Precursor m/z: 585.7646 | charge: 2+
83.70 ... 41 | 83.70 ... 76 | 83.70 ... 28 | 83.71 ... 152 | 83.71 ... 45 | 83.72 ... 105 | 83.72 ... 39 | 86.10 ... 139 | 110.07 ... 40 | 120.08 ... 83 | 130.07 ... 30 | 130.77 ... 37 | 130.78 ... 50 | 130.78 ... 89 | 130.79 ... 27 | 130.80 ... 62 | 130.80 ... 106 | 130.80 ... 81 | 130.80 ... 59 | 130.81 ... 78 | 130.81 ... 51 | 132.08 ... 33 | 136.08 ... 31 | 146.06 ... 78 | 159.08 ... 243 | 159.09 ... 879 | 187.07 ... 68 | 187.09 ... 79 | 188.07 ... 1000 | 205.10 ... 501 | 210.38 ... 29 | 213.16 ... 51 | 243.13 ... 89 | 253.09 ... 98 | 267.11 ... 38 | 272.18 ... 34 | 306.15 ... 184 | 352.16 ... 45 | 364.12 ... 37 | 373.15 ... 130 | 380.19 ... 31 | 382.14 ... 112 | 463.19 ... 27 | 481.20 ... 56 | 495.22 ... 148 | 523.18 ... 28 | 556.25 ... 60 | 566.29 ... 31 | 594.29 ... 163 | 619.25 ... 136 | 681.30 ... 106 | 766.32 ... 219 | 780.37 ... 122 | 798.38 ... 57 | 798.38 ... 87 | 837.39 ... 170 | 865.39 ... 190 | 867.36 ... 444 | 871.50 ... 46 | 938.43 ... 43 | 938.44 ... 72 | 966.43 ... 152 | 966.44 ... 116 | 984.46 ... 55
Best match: DAWIEHDVW
ID confidence: 0.99
Modifications: none; Chemical formula: C55H71N13O16; Calculated mass: 1169.5142 Da; Mass error: +0.4 ppm; Share of listed intensity explained: 44%; Bond coverage: 5 of 8; Measured neutral mass: 1169.515 Da; Order not shown by the fragments: D1-A2, I4-E5, H6-D7
Assignments: 86.10: Imm-L/I, 110.07: Imm-H, 159.08: a2, 159.09: Imm-W, 187.07: b2, 187.09: y1-18, 205.10: y1, 352.16: internal-HDV, 364.12: internal-EHD-18, 373.15: b3, 380.19: internal-IEH, 382.14: internal-EHD, 481.20: internal-EHDV, 495.22: internal-IEHD, 556.25: y4, 780.37: y6-18, 798.38: y6, 867.36: b7, 938.43: a8, 966.43: b8, 984.46: y7

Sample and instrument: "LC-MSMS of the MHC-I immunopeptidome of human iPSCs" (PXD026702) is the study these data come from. Organism of origin: Homo sapiens. The study profiles MHC class I-presented peptides of human induced pluripotent stem cells to find pluripotency-associated peptides that could serve as shared tumor-specific antigens. Three iPSC lines were analysed either untreated or after interferon gamma treatment to raise MHC-I levels, each in two technical injections. The sample: strain: Fibro-iPSC; material: cells; treatment: interferon gamma; dose: 40 ng/mL; time: 72 hours; extract: MHC class I immunoprecipitation (W6/32). The peptides were not produced by a protease digestion step. The instrument in this experiment was Q Exactive HF.